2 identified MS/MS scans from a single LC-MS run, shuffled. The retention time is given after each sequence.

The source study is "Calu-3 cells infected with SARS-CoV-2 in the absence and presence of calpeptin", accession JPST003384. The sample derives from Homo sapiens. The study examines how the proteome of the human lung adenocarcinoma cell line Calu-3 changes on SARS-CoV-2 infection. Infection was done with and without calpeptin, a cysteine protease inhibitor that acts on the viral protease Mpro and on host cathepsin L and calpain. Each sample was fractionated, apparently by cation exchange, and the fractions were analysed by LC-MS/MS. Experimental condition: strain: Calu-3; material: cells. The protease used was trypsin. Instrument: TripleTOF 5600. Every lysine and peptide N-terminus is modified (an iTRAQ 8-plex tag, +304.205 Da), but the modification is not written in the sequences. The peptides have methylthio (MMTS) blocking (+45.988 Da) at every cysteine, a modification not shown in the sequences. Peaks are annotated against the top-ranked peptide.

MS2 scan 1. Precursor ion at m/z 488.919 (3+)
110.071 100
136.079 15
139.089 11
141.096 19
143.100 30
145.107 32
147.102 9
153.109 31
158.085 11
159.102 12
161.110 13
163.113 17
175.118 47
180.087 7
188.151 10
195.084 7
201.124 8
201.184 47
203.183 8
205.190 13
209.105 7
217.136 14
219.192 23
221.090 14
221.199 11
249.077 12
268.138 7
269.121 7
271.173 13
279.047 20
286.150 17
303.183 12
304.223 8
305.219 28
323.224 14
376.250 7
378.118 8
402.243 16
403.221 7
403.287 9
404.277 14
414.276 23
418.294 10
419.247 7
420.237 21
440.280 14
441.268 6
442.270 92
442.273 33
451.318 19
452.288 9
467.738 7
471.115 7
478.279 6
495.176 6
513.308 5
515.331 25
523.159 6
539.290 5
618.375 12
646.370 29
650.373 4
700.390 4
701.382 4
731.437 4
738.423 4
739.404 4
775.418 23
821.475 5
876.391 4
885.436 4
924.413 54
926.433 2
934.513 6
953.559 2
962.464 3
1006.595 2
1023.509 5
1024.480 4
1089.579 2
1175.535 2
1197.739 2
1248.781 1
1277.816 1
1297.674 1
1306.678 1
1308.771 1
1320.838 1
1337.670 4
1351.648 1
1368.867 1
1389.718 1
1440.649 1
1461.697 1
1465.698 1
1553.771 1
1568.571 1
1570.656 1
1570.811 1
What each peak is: [(175.12, "y1"), (303.18, "y2"), (402.24, "y3"), (515.33, "y4"), (646.37, "y5"), (775.42, "y6"), (924.41, "y7"), (442.27, "b1"), (271.17, "b2++"), (286.15, "y2-NH3"), (414.28, "a1"), (378.12, "int(VCE)"), (110.07, "imm. H")]
Candidate: HVCEMLVQR
Probability correct: 99%
Elution time: 43.4 minutes

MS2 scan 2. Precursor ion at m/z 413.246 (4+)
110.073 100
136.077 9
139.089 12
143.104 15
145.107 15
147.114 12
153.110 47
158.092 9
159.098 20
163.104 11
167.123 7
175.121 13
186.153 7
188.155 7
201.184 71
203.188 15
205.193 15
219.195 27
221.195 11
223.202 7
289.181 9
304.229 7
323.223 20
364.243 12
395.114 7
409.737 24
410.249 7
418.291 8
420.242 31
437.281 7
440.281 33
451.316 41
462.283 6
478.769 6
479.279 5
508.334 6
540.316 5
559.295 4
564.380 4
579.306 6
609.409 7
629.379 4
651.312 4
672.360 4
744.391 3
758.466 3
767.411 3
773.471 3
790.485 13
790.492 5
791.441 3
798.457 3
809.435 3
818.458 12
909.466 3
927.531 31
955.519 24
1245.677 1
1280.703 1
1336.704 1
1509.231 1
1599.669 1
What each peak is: [(451.32, "y1"), (420.24, "b1"), (818.46, "b4"), (409.74, "b4++"), (955.52, "b5"), (927.53, "a5"), (110.07, "imm. H")]
Candidate: DRLEHMLK
Probability correct: 90%
Elution time: 34.5 minutes